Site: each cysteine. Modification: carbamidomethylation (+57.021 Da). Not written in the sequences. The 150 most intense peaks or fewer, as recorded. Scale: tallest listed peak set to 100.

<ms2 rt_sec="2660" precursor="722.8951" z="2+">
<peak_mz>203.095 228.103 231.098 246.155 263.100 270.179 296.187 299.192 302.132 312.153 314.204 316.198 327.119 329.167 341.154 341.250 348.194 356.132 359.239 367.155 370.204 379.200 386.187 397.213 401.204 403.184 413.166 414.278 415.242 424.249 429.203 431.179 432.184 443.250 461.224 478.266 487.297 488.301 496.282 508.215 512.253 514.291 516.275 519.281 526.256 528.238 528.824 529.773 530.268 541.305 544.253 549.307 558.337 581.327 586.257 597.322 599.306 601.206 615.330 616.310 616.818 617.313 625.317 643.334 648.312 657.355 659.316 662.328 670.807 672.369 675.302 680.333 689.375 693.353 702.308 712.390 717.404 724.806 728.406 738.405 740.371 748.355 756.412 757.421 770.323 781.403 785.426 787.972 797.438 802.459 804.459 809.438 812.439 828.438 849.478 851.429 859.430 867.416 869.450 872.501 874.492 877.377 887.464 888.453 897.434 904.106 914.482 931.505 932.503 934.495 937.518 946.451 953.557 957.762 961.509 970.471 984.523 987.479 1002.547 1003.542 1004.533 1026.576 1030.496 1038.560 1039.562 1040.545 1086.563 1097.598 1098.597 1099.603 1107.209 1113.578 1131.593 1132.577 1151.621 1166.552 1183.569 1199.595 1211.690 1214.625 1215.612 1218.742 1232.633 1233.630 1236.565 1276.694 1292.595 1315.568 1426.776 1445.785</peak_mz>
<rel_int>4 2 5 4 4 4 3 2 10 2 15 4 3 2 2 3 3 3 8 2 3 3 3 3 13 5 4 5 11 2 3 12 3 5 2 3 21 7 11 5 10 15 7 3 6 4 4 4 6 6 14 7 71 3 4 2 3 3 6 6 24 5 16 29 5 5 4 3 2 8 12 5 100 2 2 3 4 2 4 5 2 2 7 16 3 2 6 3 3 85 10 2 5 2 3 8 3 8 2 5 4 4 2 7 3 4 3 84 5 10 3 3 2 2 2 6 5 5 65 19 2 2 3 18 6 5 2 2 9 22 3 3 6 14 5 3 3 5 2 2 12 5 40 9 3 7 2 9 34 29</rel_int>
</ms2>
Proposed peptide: LVTEAELMAQIAR
P(correct): 99%
Mods: none
Molecular formula: C62H109N17O20S
Monoisotopic mass: 1443.7755 Da
Error: +0.1 ppm
Source protein: Multifunctional fusion protein (fabZ, A0A1M5SPV4)
Position in protein: 451-463
Observed mass: 1443.776 Da
Order taken from the database: L1-V2, A12-R13
Marked peaks: 231.098 is TE internal | 246.155 is y(2) | 302.132 is TEA internal | 314.204 is b(3) | 359.239 is y(3) | 401.204 is VTEA internal | 431.179 is TEAE internal | 432.184 is TEAE internal iso1 | 443.250 is b(4) | 487.297 is y(4) | 488.301 is y(4) iso1 | 496.282 is b(5)-H2O | 514.291 is b(5) | 541.305 is y(5)-NH3 | 558.337 is y(5) | 615.330 is a(6) | 616.818 is y(11)²⁺ | 625.317 is b(6)-H2O | 643.334 is b(6) | 657.355 is y(12)-H2O²⁺ | 689.375 is y(6) | 738.405 is b(7)-H2O | 756.412 is b(7) | 785.426 is y(7)-NH3 | 802.459 is y(7) | 869.450 is b(8)-H2O | 887.464 is b(8) | 914.482 is y(8)-NH3 | 931.505 is y(8) | 932.503 is y(8) iso1 | 984.523 is y(9)-H2O | 1002.547 is y(9) | 1003.542 is y(9) iso1 | 1086.563 is b(10) | 1113.578 is y(10)-H2O | 1131.593 is y(10) | 1214.625 is y(11)-H2O | 1215.612 is y(11)-NH3 | 1232.633 is y(11) | 1233.630 is y(11) iso1

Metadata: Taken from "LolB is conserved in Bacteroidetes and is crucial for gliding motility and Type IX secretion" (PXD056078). Sample source (organism): Flavobacterium johnsoniae. Outer membrane fractions of Flavobacterium johnsoniae wild type and lolA1 or lolB1 deletion strains grown in rich CYE medium were compared by label-free proteomics. The aim was to see which outer membrane proteins and lipoproteins, especially gliding and Type IX secretion components, depend on LolA1 and LolB1. For digestion, trypsin was used. MS/MS acquired on timsTOF Pro.